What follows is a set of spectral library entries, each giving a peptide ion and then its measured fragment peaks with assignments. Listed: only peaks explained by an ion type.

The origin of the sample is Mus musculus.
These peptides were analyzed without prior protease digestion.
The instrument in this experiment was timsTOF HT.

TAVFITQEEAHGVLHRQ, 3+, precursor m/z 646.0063
261.159 2 int. FI
272.160 14 b3
359.159 3 int. TQE
391.234 3 a4
419.233 12 b4
523.781 3 y9 2+
553.323 8 y4
555.626 2 y14 3+
555.956 4 y14 3+ 13C
588.296 5 y10 2+
633.362 3 b6
640.341 2 p-NH3 3+
640.673 3 p-NH3 3+ 13C
643.821 4 y11-NH3 2+
652.335 7 y11 2+
652.385 4 y5
694.341 2 y12-NH3 2+
702.855 64 y12 2+
709.409 11 y6
750.890 3 y13-NH3 2+
759.395 54 y13 2+
823.925 3 y14-H2O 2+
824.422 4 y14-NH3 2+
832.931 100 y14 2+
846.471 5 y7
882.464 40 y15 2+
917.495 2 y8
Posterior probability: 0.99

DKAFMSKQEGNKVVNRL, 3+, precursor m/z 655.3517
287.168 12 a3
315.163 17 b3
450.270 8 y8 2+
462.232 20 b4
578.822 19 y10 2+
600.383 42 y5
609.785 12 b11-H2O 2+
617.008 8 y16 3+
649.348 17 p-H2O 3+
649.682 52 p-NH3 3+
686.390 33 y12 2+
728.470 12 y6
751.911 42 y13 2+
816.432 10 y14-H2O 2+
825.443 10 y14 2+
825.938 11 y14 2+ 13C
852.461 12 y15-NH3 2+
860.965 100 y15 2+
Posterior probability: 0.99

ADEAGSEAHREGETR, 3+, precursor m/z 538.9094
276.170 7 y2
316.113 25 b3
374.193 4 y6 2+
433.872 11 y12 3+
476.886 9 y13 3+
542.763 6 y9 2+
586.277 12 y10 2+
614.788 98 y11 2+
650.306 100 y12 2+
670.281 5 b13 2+
705.820 4 y13-H2O 2+
706.323 7 y13-NH3 2+
714.826 64 y13 2+
772.334 4 y14 2+
Posterior probability: 0.99

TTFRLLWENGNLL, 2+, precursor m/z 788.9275
245.185 7 y2
285.154 10 int. GNL
399.201 17 int. NGNL
430.171 5 int. WEN
506.271 15 b4
513.267 8 y5-NH3
530.294 8 y5
581.309 5 b9 2+
591.357 4 a5
609.816 12 b10 2+
610.315 14 b10 2+ 13C
619.357 24 b5
642.312 7 y6-NH3
657.831 8 b11-H2O 2+
658.329 23 b11-NH3 2+
666.840 14 b11 2+
704.447 11 a6
714.873 9 b12-NH3 2+
723.383 58 b12 2+
732.440 100 b6
779.928 9 p-H2O 2+
780.419 15 p-NH3 2+
828.388 7 y7-NH3
845.410 22 y7
918.518 47 b7
1047.562 17 b8
1048.560 18 b8 13C
1161.595 6 b9
1218.622 6 b10
1332.655 15 b11
Posterior probability: 0.99